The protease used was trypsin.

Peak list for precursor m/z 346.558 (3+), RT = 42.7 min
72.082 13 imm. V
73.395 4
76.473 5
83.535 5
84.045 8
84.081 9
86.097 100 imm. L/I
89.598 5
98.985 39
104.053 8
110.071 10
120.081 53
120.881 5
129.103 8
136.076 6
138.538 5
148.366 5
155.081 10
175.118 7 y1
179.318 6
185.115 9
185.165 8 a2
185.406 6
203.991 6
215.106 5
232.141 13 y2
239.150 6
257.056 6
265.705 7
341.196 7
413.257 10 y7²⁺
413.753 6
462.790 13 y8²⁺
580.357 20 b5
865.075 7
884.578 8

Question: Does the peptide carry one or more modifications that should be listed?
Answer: No modification to report.

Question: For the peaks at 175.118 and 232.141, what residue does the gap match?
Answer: The separation is 57.023, consistent with glycine (G) at residue mass 57.021.

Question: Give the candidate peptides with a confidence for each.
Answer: LVRPNIIGR - secure, 99%